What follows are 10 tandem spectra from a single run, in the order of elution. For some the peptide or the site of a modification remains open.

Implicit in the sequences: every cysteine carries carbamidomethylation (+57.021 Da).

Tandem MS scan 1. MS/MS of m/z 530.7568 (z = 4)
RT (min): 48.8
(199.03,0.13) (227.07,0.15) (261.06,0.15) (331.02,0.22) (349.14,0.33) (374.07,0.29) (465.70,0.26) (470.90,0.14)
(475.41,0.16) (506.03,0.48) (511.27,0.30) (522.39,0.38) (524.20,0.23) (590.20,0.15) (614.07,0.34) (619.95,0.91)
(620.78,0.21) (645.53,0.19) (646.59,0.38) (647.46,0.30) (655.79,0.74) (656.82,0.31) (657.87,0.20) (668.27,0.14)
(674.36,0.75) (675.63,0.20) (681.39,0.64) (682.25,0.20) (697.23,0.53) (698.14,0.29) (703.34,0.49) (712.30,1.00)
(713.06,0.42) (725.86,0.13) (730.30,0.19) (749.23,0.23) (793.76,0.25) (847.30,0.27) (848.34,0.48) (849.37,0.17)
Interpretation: VYGHNVISHN(deam)GMIYCLGGK
Confidence: fairly confident, 85%
Other possibilities: another sequence or form [doubtful, 15%]
Monoisotopic mass: 2118.9979 Da
Cleavages seen: 8 of 18
Order taken from the database: Y2-V6, I7-G11, G17-K19
Interpreted peaks: 261.06: y3, 374.07: y4, 697.23: y6, 349.14: y6^2, 725.86: y13^2, 674.36: y18^3, 590.20: b11^2, 655.79: b12^2, 712.30: b13^2, 475.41: b13^3, 793.76: b14^2, 698.14: y6+i

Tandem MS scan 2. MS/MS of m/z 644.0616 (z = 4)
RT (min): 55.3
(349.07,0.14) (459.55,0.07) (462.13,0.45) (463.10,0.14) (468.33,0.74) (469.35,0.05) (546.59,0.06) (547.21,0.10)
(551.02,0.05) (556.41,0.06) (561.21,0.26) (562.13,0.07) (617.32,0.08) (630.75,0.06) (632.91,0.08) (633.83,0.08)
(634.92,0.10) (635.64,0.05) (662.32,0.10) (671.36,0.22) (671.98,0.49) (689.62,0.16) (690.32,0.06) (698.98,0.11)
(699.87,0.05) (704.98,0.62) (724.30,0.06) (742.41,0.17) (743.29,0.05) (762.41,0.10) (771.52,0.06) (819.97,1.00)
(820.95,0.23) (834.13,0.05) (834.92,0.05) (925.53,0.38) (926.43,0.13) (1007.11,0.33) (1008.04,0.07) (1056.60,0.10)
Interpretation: TDLN(deam)HENLKGGDDLDPNYVLSSR
Confidence: tentative, 40%
Other possibilities: TDLNHEN(deam)LKGGDDLDPNYVLSSR [doubtful, 30%]; another sequence or form [doubtful, 30%]
The fragments leave the site open.
Interpreted peaks, assuming the first: 349.07: y3, 462.13: y4, 561.21: y5, 724.30: y6, 468.33: y8^2, 762.41: b14^2, 819.97: b15^2, 547.21: b15^3, 925.53: b17^2, 617.32: b17^3, 1007.11: b18^2, 671.98: b18^3, 1056.60: b19^2, 742.41: b20^3, 630.75: y11-H2O^2, 463.10: y4+i

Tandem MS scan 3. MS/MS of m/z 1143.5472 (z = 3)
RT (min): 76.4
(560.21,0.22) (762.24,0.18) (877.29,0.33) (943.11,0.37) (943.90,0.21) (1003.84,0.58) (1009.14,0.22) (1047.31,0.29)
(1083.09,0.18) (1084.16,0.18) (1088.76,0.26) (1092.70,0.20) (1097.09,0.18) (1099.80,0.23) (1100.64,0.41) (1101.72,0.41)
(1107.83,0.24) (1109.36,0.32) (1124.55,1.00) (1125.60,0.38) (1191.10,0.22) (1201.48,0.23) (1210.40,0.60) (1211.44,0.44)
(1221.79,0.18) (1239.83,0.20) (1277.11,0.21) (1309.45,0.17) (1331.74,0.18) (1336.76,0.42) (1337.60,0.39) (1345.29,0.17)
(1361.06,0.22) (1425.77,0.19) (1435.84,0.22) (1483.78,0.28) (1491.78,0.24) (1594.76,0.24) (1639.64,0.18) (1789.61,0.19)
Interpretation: LQEESDLELAKETFGVNNTVYGIDAMNPSSR isolated at M+1
Confidence: fairly confident, 85%
Other possibilities: another sequence or form [doubtful, 15%]
Monoisotopic mass: 3426.6249 Da
Cleavages seen: 9 of 30
Order taken from the database: L1-V16, G22-I23, A25-M26, P28-R31
Interpreted peaks: 560.21: y5, 762.24: y7, 877.29: y8, 1047.31: y10, 1210.40: y11, 1309.45: y12, 1789.61: b16, 1009.14: b18^2, 1109.36: b20^2, 1191.10: b21^2, 1491.78: b27^2, 1100.64: b20-H2O^2, 1425.77: b26-H2O^2, 1211.44: y11+i

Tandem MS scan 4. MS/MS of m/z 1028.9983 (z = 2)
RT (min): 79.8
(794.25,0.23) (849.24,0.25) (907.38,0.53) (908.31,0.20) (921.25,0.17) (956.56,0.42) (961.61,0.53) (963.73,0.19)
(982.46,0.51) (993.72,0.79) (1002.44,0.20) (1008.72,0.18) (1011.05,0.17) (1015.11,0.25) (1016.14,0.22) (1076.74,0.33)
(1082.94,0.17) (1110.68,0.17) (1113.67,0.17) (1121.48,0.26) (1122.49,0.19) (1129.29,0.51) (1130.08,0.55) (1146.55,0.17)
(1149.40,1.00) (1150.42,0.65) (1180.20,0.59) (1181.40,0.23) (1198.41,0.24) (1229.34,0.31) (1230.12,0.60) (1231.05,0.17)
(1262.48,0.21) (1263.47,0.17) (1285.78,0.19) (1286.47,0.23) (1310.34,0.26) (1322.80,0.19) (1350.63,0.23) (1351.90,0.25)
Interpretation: IEFEQFLPMM(ox)QAISNNK isolated at M+1
Confidence: doubtful, 25%
Other possibilities: another sequence or form [leaning, 75%]
Interpreted peaks: 921.25: y8, 1149.40: y10, 1262.48: y11, 794.25: b6, 907.38: b7, 908.31: b7+i, 1150.42: y10+i, 1263.47: y11+i

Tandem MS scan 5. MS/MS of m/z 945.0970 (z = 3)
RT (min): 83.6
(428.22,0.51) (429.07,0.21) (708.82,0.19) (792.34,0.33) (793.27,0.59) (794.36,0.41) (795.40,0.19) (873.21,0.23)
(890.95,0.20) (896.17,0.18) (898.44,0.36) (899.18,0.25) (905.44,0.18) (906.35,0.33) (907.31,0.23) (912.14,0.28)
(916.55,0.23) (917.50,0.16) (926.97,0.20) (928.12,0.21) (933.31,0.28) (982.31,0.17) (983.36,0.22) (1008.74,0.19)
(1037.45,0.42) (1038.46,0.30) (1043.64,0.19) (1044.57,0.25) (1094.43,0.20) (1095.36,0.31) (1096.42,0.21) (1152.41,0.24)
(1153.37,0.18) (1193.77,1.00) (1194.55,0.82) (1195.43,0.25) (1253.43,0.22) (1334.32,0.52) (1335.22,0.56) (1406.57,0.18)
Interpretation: LDWSHNFTNMLGYTDPQFTELM(ox)R isolated at M+1
Confidence: tentative, 60%
Other possibilities: another sequence or form [tentative, 40%]
Interpreted peaks: 1037.45: y8, 1152.41: y9, 1253.43: y10, 916.55: y15^2, 898.44: b15^2, 983.36: b8-H2O, 708.82: y11^2 or b12^2, 1038.46: y8+i, 1153.37: y9+i

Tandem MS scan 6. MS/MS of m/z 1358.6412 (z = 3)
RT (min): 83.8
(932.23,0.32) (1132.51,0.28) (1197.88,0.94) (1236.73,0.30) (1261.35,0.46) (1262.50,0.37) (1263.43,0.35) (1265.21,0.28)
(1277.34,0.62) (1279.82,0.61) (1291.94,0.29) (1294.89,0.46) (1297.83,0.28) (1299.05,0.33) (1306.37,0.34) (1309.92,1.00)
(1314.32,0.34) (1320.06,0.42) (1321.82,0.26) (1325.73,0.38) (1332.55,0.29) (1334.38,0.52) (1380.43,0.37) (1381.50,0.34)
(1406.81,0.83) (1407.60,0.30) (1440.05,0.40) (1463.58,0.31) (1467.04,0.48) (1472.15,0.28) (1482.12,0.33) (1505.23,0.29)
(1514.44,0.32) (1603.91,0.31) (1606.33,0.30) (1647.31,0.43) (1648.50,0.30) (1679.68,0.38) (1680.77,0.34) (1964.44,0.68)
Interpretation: no confident match

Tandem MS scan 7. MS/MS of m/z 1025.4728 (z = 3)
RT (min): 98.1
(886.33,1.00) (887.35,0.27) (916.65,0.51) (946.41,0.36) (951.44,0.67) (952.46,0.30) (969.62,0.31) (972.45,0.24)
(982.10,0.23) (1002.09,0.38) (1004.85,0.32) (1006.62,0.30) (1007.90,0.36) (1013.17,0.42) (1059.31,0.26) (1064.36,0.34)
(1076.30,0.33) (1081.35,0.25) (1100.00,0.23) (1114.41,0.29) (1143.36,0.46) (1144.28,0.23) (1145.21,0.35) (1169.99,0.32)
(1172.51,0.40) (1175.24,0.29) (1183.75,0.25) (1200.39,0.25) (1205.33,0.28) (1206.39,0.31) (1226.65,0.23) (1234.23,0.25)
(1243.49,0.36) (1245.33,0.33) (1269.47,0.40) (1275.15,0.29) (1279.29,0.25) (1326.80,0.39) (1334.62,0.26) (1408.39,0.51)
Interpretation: MKEEEVEALLAGQEDSNGCINYEAFVK isolated at M+1
Confidence: leaning, 65%
Other possibilities: another sequence or form [doubtful, 35%]
Interpreted peaks: 1143.36: y9, 1200.39: y10, 951.44: y17^2, 1007.90: y18^2, 1064.36: y19^2, 1100.00: y20^2, 946.41: b8, 1059.31: b9, 1172.51: b10, 1243.49: b11, 1144.28: y9+i

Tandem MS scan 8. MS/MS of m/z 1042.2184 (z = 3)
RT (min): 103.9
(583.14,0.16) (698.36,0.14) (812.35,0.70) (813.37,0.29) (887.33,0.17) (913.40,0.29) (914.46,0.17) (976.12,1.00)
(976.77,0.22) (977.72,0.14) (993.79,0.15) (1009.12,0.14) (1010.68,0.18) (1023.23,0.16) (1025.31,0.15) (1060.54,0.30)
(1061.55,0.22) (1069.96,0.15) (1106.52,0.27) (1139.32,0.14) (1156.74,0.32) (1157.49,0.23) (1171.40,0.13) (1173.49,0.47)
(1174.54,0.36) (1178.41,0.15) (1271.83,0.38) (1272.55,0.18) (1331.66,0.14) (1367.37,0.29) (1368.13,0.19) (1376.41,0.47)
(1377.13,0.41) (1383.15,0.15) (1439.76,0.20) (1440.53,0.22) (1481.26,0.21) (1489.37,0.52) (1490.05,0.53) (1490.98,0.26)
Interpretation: DGSIPLPAEILAGGCAGGSQVIFTNPLEIVK isolated at M+1
Confidence: fairly confident, 90%
Monoisotopic mass: 3122.6322 Da
Cleavages seen: 12 of 30
Order taken from the database: D1-I4, P5-L6, P7-L11, A12-Q20, P26-E28
Interpreted peaks: 698.36: y6, 812.35: y7, 913.40: y8, 1060.54: y9, 1173.49: y10, 1272.55: y11, 1376.41: y27^2, 583.14: b6, 1106.52: b11, 976.12: b21^2, 1156.74: b24^2, 1383.15: b28^2, 1439.76: b29^2, 1489.37: b30^2, 813.37: y7+i, 914.46: y8+i, 1061.55: y9+i, 1174.54: y10+i

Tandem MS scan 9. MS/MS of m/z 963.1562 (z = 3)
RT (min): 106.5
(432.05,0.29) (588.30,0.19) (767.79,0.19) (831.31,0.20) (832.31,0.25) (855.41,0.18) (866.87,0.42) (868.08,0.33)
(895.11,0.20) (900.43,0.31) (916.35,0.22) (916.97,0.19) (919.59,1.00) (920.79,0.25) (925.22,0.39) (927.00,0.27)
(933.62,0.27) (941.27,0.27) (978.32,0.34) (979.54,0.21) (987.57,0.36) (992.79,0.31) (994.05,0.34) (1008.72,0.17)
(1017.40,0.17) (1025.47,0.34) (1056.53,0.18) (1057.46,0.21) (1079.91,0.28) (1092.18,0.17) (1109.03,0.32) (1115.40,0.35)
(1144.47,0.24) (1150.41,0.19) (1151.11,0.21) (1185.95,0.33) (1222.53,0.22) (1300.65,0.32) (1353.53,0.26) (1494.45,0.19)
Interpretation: AIQAFGAAGLSSDYPLAQFFGWAQTLR isolated at M+1
Confidence: tentative, 50%
Other possibilities: another sequence or form [tentative, 50%]
Interpreted peaks: 831.31: y7, 978.32: y8, 767.79: y13^2, 994.05: y17^2, 900.43: b10, 987.57: b11, 1185.95: b23^2, 1056.53: b12-H2O, 588.30: y5 or b6, 1057.46: b12-NH3 or b21^2, 1150.41: y21^2 or b22^2

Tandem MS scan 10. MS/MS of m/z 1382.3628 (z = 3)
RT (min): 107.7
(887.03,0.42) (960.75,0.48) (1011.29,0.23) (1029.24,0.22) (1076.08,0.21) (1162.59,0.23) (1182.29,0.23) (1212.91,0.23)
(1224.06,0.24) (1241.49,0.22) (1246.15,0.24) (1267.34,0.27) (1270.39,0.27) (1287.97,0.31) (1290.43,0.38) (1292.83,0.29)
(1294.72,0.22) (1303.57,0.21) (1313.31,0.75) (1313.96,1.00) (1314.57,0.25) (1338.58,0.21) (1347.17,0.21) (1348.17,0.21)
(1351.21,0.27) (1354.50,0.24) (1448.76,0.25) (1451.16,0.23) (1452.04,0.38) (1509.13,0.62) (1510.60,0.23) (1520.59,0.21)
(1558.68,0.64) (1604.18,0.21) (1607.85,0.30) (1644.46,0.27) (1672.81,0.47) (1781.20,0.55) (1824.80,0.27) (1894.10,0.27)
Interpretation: NPFLITDEVVDYISGGGFSN(deam)VFPRPPYQEEAVAQFLK
Confidence: doubtful, 25%
Other possibilities: another sequence or form [leaning, 75%]
Interpreted peaks: 1162.59: y10, 887.03: y15^2, 960.75: y16^2, 1212.91: y21^2, 1241.49: y22^2, 1270.39: y23^2, 1452.04: y26^2, 1509.13: y27^2, 1558.68: y28^2, 1672.81: y30^2, 1781.20: y32^2, 1894.10: y34^2, 1313.31: y24^2 or b24^2

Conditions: Cleaved with trypsin. The method of fragmentation was CID. Low-resolution MS/MS; allow 0.5 m/z on fragment masses.